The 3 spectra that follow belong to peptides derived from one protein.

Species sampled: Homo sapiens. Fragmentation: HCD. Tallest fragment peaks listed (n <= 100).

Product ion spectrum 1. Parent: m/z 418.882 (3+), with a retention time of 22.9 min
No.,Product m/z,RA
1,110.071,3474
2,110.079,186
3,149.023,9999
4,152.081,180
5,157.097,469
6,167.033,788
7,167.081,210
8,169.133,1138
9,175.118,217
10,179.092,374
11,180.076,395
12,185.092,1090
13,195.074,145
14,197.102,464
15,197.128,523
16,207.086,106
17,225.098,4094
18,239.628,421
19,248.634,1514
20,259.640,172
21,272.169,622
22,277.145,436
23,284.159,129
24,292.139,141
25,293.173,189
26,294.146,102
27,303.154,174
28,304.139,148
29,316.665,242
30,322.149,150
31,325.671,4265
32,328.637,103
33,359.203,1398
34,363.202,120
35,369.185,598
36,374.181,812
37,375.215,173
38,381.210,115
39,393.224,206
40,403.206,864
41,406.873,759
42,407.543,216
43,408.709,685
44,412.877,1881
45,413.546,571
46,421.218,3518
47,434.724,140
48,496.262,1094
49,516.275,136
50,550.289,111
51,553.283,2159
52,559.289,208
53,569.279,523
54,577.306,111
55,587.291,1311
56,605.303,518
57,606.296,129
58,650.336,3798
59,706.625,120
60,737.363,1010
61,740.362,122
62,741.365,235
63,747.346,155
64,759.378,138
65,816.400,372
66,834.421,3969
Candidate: HSPVPSPGHSPR
How sure: 0.99
Annotation: 110.071 [imm(H)], 157.097 [SP-CO internal], 167.081 [SP-H2O internal], 169.133 [PV-CO internal], 175.118 [y1+], 185.092 [SP internal], 197.102 [a2+], 197.128 [PV internal], 207.086 [b2-H2O+], 225.098 [b2+], 239.628 [y4-H2O++], 248.634 [y4++], 259.640 [b5++], 272.169 [y2+], 277.145 [y5++], 284.159 [SPV internal], 292.139 [PGH internal], 294.146 [b6-H2O++], 303.154 [b6++], 304.139 [b3-H2O+], 316.665 [y6-H2O++], 322.149 [b3+], 325.671 [y6++], 359.203 [y3+], 369.185 [y7++], 381.210 [SPVP internal], 393.224 [a4+], 403.206 [b4-H2O+], 408.709 [y8-H2O++], 412.877 [precursor-H2O+++], 421.218 [b4+], 496.262 [y4+], 550.289 [y11-H2O++], 553.283 [y5+], 559.289 [y11++], 577.306 [a6+], 587.291 [b6-H2O+], 605.303 [b6+], 650.336 [y6+], 737.363 [y7+], 741.365 [b8-H2O+], 759.378 [b8+], 816.400 [y8-H2O+], 834.421 [y8+]

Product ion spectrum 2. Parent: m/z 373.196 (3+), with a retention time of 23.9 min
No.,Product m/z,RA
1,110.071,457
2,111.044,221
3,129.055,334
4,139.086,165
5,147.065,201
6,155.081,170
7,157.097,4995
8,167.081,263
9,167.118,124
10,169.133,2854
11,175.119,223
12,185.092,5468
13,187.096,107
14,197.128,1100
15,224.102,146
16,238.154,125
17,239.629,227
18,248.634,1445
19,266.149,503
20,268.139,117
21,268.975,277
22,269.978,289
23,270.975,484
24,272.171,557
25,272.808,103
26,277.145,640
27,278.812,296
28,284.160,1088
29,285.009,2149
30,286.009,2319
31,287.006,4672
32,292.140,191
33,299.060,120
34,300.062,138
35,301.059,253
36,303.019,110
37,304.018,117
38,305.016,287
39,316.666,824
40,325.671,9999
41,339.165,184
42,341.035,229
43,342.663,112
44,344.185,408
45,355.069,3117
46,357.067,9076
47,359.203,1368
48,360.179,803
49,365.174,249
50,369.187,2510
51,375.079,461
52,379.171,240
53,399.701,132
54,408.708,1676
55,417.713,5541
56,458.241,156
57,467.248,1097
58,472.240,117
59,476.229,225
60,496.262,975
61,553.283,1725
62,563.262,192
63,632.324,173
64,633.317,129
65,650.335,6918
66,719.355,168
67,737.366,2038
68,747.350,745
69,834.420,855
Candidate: SPVPSPGHSPR
How sure: 0.99
Annotation: 110.071 [imm(H)], 155.081 [PG internal], 157.097 [a2+], 167.081 [b2-H2O+], 169.133 [PV-CO internal], 175.119 [y1+], 185.092 [b2+], 197.128 [PV internal], 239.629 [y4-H2O++], 248.634 [y4++], 266.149 [b3-H2O+], 268.139 [y5-H2O++], 272.171 [y2+], 277.145 [y5++], 278.812 [y8+++], 284.160 [b3+], 292.140 [PGH internal], 316.666 [y6-H2O++], 325.671 [y6++], 339.165 [PSPG internal], 344.185 [y10+++], 359.203 [y3+], 360.179 [y7-H2O++], 369.187 [y7++], 379.171 [SPGH internal], 408.708 [y8-H2O++], 417.713 [y8++], 458.241 [y9-H2O++], 467.248 [y9++], 496.262 [y4+], 553.283 [y5+], 632.324 [y6-H2O+], 650.335 [y6+], 719.355 [y7-H2O+], 737.366 [y7+], 834.420 [y8+]

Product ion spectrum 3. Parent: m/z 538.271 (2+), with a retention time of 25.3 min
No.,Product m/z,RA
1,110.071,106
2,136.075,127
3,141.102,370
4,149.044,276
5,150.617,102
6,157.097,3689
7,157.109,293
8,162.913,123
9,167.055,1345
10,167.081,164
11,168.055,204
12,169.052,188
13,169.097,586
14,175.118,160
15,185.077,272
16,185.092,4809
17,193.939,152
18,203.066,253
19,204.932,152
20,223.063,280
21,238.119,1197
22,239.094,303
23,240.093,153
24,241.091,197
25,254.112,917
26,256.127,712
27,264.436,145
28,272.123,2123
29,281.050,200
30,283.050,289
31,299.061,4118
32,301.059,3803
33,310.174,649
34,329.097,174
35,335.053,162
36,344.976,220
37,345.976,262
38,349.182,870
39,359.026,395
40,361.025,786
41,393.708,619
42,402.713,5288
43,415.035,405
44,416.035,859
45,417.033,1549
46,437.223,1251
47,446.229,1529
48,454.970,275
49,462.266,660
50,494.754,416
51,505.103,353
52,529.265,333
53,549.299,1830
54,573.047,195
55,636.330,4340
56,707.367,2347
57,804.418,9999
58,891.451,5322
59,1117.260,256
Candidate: SPSPASSISSR
How sure: 0.99
Annotation: 141.102 [PA-CO internal], 157.097 [a2+], 157.109 [y1-H2O+], 167.081 [b2-H2O+], 169.097 [PA internal], 175.118 [y1+], 185.092 [b2+], 238.119 [SPA-H2O internal], 254.112 [b3-H2O+], 256.127 [SPA internal], 272.123 [b3+], 349.182 [y3+], 393.708 [y8-H2O++], 402.713 [y8++], 437.223 [y9-H2O++], 446.229 [y9++], 462.266 [y4+], 494.754 [y10++], 529.265 [precursor-H2O++], 549.299 [y5+], 636.330 [y6+], 707.367 [y7+], 804.418 [y8+], 891.451 [y9+]

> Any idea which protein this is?
Nuclear factor of activated T-cells, cytoplasmic 3 (NFATC3, Q12968).

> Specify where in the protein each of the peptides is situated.
SPSPASSISSR (163-173), HSPVPSPGHSPR (291-302), SPVPSPGHSPR (292-302).

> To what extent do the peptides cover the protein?
23 of 1075 residues, which is 2%.